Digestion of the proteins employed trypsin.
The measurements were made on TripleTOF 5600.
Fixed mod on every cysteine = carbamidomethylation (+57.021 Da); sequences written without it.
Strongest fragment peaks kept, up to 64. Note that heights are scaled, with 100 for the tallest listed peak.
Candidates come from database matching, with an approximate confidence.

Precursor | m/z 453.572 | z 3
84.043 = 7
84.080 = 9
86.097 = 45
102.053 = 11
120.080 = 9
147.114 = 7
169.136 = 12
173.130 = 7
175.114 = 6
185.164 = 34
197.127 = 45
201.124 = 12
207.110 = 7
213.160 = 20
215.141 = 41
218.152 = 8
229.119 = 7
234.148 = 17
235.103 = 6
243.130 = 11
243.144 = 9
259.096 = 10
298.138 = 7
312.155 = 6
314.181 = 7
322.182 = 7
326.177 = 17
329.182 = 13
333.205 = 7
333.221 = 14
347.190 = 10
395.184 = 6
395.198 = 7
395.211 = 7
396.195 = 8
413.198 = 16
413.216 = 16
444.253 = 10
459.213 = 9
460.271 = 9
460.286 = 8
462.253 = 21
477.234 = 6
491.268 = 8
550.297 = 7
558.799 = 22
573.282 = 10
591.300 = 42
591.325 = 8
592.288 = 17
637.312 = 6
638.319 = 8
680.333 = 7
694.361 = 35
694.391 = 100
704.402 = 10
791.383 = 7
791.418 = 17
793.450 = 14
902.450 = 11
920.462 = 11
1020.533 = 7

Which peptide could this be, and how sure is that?
1. EIPVESIEEVSK - very strong, 99%

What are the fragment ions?
147.11 = y1; 234.15 = y2; 462.25 = y4; 591.30 = y5; 791.42 = y7; 920.46 = y8; 558.80 = y10++; 243.13 = b2; 444.25 = y4-H2O; 573.28 = y5-H2O; 902.45 = y8-H2O; 322.18 = b3-H2O; 550.30 = b5-H2O; 637.31 = b6-H2O; 102.05 = a1; 215.14 = a2; 459.21 = internal ESIE; 84.08 = imm(K-NH3); 86.10 = imm(L/I)

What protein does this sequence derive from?
Protein O-GlcNAcase (OGA, O60502), residues 258 to 269.

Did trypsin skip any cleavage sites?
The peptide contains none.

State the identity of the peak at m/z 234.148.
The signal at m/z 234.148 corresponds to y2, namely the last 2 residues (SK), charge 1+.